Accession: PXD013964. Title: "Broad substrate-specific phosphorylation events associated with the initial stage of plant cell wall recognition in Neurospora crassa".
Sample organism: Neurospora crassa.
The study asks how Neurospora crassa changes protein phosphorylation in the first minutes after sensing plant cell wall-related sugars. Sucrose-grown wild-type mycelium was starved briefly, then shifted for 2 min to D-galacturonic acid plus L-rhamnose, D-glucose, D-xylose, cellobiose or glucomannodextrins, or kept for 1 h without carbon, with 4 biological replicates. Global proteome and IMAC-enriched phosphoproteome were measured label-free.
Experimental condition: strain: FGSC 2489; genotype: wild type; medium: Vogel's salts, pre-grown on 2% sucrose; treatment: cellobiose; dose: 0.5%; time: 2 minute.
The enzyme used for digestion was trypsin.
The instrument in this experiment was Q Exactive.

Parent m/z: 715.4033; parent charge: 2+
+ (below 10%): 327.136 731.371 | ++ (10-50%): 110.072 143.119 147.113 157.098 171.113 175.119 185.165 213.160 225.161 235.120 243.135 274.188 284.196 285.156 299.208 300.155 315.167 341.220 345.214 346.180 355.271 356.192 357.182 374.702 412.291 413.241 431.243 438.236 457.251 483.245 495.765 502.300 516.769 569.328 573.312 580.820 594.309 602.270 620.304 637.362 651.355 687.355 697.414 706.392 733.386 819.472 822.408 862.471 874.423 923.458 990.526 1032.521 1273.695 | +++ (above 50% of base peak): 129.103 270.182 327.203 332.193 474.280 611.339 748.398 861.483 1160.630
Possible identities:
1. GVIGLEIHHGNRK | near certain
Mods: none
Precursor mass error: -2.0 ppm
Share of listed intensity explained: 62%
Source protein: 60S ribosomal protein L9 (NCU02744, Q7SGA6)
Organism: Neurospora crassa
Residues whose order the peaks leave open: G1-V2, G10-R12
Annotation:
y1: 147.113
y4: 474.280
y5: 611.339
y6: 748.398
y6++: 374.702
y7: 861.483
y7++: 431.243
y8: 990.526
y8++: 495.765
y10: 1160.630
y10++: 580.820
y11++: 637.362
b2: 157.098
b3: 270.182
b4: 327.203
b6: 569.328
b8: 819.472
y4-NH3: 457.251
y5-NH3: 594.309
y6-NH3: 731.371
a2: 129.103
a4: 299.208
internal-IG-CO: 143.119
internal-IG: 171.113
internal-VI-CO: 185.165
internal-VI: 213.160
internal-LE: 243.135
internal-IGL: 284.196
internal-GLE: 300.155
internal-IGLE: 413.241
imm. H: 110.072